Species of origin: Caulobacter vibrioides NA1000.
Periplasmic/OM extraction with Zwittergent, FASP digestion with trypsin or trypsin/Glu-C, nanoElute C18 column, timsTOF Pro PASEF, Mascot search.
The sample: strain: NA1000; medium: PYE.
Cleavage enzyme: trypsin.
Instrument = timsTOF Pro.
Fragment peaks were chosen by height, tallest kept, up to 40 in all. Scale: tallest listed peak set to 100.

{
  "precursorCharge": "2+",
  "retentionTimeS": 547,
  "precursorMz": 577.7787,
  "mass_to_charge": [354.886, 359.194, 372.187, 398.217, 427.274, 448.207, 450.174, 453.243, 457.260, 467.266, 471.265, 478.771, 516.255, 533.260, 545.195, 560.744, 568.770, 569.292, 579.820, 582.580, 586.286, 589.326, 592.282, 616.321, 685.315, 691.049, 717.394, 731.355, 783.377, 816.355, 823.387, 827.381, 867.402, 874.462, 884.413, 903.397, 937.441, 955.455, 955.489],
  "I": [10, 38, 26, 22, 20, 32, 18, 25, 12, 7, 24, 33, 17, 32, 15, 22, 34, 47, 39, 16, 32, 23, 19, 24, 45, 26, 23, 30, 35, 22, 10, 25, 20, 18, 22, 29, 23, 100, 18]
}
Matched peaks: 783.377 [y7] | 884.413 [y8] | 955.455 [y9] | 372.187 [b4] | 471.265 [b5] | 586.286 [b6] | 867.402 [y8-NH3] | 937.441 [y9-H2O] | 533.260 [y10-H2O++] | 453.243 [b5-H2O] | 568.770 [prec-H2O++]
Proposed peptide: AQATVDN[Deamidated]AHAR (prob. 0.60); or AQATVDNAHAR[Deamidated] (prob. 0.30)
Same sequence; the site is what is uncertain.
Protein: Inositol monophosphatase (CCNA_00309, A0A0H3C6H7)
Neutral mass: 1153.543 Da